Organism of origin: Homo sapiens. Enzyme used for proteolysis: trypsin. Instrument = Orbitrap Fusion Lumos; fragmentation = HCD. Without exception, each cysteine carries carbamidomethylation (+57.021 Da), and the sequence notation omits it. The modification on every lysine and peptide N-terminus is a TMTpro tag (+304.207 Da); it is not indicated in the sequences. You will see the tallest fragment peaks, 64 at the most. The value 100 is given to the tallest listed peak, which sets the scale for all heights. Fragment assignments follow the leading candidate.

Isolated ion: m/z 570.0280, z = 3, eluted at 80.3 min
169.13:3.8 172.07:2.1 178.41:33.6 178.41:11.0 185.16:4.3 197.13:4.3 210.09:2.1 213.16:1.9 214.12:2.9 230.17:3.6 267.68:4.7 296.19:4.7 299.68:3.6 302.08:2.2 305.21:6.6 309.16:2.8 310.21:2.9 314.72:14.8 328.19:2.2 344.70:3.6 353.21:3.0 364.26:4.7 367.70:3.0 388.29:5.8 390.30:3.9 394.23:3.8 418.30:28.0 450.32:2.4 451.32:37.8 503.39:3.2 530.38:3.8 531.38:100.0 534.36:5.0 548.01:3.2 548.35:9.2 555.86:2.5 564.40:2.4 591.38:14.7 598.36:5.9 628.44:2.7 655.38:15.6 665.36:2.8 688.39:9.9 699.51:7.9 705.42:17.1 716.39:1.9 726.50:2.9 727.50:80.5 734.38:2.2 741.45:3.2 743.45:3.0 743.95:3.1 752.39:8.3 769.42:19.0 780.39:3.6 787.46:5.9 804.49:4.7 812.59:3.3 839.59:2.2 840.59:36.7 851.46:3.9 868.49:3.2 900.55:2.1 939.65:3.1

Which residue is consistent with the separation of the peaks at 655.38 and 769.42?
Taking the difference yields 114.04, in agreement with asparagine (N), residue mass 114.04.

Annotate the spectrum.
451.32	y1 +K
598.36	y2 +M[Oxidation]
299.68	y2(2+)
655.38	y3 +G
328.19	y3(2+)
769.42	y4 +N
868.49	y5 +V
418.30	b1 +L
531.38	b2 +I
628.44	b3 +P
727.50	b4 +V
840.59	b5 +L
939.65	b6 +V
534.36	y2-CH4SO
267.68	y2-CH4SO(2+)
591.38	y3-CH4SO
296.19	y3-CH4SO(2+)
705.42	y4-CH4SO
752.39	y4-NH3
804.49	y5-CH4SO
851.46	y5-NH3
390.30	a1
503.39	a2
699.51	a4
812.59	a5
169.13	int PV-CO
172.07	int NG
185.16	int VL-CO
197.13	int PV
213.16	int VL
214.12	int VN
310.21	int IPV
305.21	tag ion

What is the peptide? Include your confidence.
LIPVLVNGM[Oxidation]K (0.99)

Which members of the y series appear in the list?
y1, y2, y3, y4 and y5.

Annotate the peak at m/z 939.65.
Peak m/z 939.65 -> b6: the first 6 residues (LIPVLV), charge 1+.

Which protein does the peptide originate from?
Transportin-1 (TNPO1, Q92973), residues 308 to 317.

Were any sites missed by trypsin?
None.